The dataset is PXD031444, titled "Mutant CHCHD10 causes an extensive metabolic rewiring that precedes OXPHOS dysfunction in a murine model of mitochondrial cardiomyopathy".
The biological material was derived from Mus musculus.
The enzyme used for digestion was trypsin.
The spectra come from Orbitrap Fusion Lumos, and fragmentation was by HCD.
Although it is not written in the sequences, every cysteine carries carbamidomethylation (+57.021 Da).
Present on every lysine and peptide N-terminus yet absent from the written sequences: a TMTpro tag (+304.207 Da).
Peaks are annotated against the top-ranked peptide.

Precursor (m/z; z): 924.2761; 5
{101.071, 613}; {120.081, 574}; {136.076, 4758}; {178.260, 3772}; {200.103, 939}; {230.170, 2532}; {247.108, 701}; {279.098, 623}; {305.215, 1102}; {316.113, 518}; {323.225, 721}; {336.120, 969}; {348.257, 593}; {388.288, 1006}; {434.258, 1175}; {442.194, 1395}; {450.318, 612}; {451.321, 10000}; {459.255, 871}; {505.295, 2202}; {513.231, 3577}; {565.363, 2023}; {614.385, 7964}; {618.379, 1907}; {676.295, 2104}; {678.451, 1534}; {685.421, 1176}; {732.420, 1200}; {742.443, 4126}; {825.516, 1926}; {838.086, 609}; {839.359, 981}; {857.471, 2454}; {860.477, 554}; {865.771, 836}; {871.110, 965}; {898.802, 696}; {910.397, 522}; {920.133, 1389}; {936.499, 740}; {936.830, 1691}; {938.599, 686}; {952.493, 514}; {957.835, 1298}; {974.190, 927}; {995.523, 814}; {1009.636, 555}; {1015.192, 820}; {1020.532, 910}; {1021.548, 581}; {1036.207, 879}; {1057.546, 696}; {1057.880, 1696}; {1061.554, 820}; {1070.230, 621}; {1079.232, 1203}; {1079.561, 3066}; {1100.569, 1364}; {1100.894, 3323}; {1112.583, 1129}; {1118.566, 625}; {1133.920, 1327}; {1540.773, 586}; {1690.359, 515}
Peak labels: 451.321 y1 +K, 614.385 y2 +Y, 685.421 y3 +A, 742.443 y4 +G, 857.471 y5 +D, 1020.532 y6 +Y, 434.258 b1 +E, 505.295 b2 +A, 618.379 b3 +I, 732.420 b4 +N, 860.477 b5 +Q, 838.086 b16³⁺, 871.110 b17³⁺ +V, 920.133 b18³⁺ +F, 957.835 b19³⁺ +L, 995.523 b20³⁺ +L, 1057.546 b22³⁺ +GE, 1100.569 b23³⁺ +E, 200.103 int AQ, 279.098 int YD, 316.113 int GEE, 336.120 int YDG, 101.071 Q immonium, 120.081 F immonium, 136.076 Y immonium, 305.215 tag ion, 1057.880 b22³⁺ isotope, 1100.894 b23³⁺ isotope
Potential peptides:
1) EAINQGM(ox)DEELERDEKVFLLGEEVAQYDGAYK: 99%
Molecular formula: C184[13C]21H321N43[15N]6O68S | Calculated monoisotopic mass: 4616.3414 Da | Mass error: +0.6 ppm | Intensity explained: 56% | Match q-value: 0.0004 | Taxon: Mus musculus | Observed mass: 4616.344 Da